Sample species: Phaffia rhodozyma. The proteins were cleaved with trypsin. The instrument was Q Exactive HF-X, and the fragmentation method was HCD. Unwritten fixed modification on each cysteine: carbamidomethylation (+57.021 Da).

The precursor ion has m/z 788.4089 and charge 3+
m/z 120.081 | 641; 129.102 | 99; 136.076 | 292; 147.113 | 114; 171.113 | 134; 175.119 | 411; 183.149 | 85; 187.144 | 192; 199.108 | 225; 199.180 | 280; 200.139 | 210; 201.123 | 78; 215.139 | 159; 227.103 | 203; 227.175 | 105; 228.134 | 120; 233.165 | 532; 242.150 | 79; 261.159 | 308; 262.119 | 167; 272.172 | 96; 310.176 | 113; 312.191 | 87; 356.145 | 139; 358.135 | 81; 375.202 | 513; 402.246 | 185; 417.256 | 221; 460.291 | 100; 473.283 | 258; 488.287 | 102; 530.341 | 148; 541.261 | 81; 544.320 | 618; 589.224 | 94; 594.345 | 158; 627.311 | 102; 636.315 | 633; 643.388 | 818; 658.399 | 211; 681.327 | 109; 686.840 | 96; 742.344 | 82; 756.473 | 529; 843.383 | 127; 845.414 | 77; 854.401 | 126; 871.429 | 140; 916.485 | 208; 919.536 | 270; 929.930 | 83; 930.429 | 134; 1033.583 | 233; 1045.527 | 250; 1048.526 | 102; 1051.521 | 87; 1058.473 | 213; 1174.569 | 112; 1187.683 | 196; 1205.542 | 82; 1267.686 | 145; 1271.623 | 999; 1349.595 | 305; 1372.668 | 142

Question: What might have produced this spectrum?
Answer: TPLNDGQQK(gg)SFNYLVAAGVAR, 99%

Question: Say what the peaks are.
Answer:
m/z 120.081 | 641 Imm-F; 129.102 | 99 unassigned; 136.076 | 292 Imm-Y; 147.113 | 114 unassigned; 171.113 | 134 a2; 175.119 | 411 y1; 183.149 | 85 unassigned; 187.144 | 192 unassigned; 199.108 | 225 b2; 199.180 | 280 unassigned; 200.139 | 210 unassigned; 201.123 | 78 unassigned; 215.139 | 159 unassigned; 227.103 | 203 unassigned; 227.175 | 105 unassigned; 228.134 | 120 internal AGV; 233.165 | 532 unassigned; 242.150 | 79 internal VAA; 261.159 | 308 unassigned; 262.119 | 167 unassigned; 272.172 | 96 unassigned; 310.176 | 113 unassigned; 312.191 | 87 b3; 356.145 | 139 unassigned; 358.135 | 81 unassigned; 375.202 | 513 unassigned; 402.246 | 185 y4; 417.256 | 221 unassigned; 460.291 | 100 unassigned; 473.283 | 258 y5; 488.287 | 102 unassigned; 530.341 | 148 unassigned; 541.261 | 81 b5; 544.320 | 618 y6; 589.224 | 94 unassigned; 594.345 | 158 unassigned; 627.311 | 102 unassigned; 636.315 | 633 unassigned; 643.388 | 818 y7; 658.399 | 211 unassigned; 681.327 | 109 unassigned; 686.840 | 96 unassigned; 742.344 | 82 unassigned; 756.473 | 529 y8; 843.383 | 127 unassigned; 845.414 | 77 unassigned; 854.401 | 126 b8; 871.429 | 140 unassigned; 916.485 | 208 unassigned; 919.536 | 270 y9; 929.930 | 83 unassigned; 930.429 | 134 unassigned; 1033.583 | 233 y10; 1045.527 | 250 unassigned; 1048.526 | 102 unassigned; 1051.521 | 87 unassigned; 1058.473 | 213 unassigned; 1174.569 | 112 unassigned; 1187.683 | 196 unassigned; 1205.542 | 82 unassigned; 1267.686 | 145 y12; 1271.623 | 999 unassigned; 1349.595 | 305 unassigned; 1372.668 | 142 unassigned